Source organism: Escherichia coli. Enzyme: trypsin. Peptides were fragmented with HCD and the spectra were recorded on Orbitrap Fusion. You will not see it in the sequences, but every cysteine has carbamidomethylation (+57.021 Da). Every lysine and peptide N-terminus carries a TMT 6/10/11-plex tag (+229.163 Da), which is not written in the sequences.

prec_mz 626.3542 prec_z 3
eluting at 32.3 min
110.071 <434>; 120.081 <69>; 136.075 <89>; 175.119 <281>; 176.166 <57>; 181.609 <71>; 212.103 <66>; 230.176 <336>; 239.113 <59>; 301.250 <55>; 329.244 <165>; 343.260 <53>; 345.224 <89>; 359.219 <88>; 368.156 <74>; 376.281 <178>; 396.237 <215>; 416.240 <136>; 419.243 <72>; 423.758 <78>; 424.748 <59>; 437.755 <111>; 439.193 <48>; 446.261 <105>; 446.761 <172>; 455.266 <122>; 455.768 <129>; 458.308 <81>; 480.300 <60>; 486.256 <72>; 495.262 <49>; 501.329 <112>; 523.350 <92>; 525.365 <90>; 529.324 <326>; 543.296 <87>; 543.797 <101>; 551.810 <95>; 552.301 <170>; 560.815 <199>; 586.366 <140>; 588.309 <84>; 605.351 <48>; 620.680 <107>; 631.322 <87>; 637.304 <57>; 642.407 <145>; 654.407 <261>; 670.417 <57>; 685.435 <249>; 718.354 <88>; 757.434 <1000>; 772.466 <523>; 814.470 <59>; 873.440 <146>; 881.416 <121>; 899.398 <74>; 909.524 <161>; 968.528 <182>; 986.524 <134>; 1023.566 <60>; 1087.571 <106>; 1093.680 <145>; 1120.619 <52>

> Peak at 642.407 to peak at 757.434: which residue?
The observed gap, 115.027, agrees with the residue mass of aspartate (D), 115.027.

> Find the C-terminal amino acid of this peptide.
Arginine (R)

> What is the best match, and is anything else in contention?
* EGLIDPNHSVQIGIR (0.99)

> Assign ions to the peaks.
110.071,H immonium
175.119,y1
212.103,int. PN
345.224,y3
446.261,y8-H2O^2
455.266,y8^2
455.768,y8^2 iso1
458.308,y4
529.324,b3
551.810,y10-H2O^2
552.301,y10-NH3^2
560.815,y10^2
586.366,y5
620.680,p-NH3^3
642.407,b4
685.435,y6
757.434,b5
772.466,y7
909.524,y8
968.528,b7
1023.566,y9
1087.571,b8-H2O
1120.619,y10

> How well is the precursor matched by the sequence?
The calculated m/z comes out at 626.3529, for an error of +2.0 ppm.

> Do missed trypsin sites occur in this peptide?
Missed sites: 0.